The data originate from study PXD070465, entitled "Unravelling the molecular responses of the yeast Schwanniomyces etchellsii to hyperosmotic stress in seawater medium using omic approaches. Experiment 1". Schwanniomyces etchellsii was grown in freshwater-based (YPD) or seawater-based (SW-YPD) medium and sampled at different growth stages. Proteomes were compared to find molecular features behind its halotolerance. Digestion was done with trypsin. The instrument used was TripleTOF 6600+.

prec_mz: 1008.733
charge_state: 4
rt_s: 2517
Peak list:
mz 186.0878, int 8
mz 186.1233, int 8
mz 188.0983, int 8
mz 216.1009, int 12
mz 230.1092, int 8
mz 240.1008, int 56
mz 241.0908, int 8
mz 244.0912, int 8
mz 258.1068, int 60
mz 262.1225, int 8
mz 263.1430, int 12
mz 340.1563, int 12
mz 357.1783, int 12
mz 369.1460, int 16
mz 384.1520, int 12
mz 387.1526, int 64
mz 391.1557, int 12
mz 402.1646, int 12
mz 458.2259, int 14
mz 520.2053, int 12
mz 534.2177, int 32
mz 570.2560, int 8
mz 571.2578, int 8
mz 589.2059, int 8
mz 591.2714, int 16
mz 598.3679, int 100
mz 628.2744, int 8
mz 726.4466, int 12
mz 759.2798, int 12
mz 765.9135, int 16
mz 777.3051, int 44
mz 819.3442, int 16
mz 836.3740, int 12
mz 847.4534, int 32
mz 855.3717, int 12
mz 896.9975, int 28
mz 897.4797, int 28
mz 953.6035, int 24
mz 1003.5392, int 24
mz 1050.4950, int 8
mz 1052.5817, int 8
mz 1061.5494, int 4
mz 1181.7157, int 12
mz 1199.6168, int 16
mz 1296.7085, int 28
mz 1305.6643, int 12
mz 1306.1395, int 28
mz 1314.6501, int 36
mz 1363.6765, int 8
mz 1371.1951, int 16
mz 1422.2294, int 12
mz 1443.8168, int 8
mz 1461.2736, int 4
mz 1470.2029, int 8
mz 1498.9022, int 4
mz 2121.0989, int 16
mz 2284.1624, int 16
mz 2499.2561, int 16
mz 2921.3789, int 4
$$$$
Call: [Acetyl]-SQEFNEIDANTIETNYDNVVYSFDDLNLKPNIVR
Reliability: 0.99
Alternatives: none close
Modifications: acetylation on the N-terminus
Molecular formula: C177H267N45O63
Calculated monoisotopic mass: 4030.9072 Da
Matched intensity: 75%
Peak identities: 186.0878 int(AN) | 230.1092 a2 | 240.1008 b2-H2O | 244.0912 int(NE) | 258.1068 b2 | 357.1783 int(NEI) | 369.1460 b3-H2O | 387.1526 b3 | 402.1646 int(DANT) | 458.2259 int(NTIE) | 520.2053 int(EFNE) | 534.2177 b4 | 598.3679 y5 | 759.2798 b6-H2O | 765.9135 y13++ | 777.3051 b6 | 847.4534 y14++ | 896.9975 y15++ | 953.6035 y8 | 1003.5392 y17++ | 1181.7157 y10 | 1199.6168 y20++ | 1296.7085 y11 | 1305.6643 y22-H2O++ | 1306.1395 y22-NH3++ | 1314.6501 y22++ | 1371.1951 y23++ | 1443.8168 y12 | 1470.2029 y25-NH3++ | 2121.0989 y18 | 2284.1624 y19 | 2499.2561 y21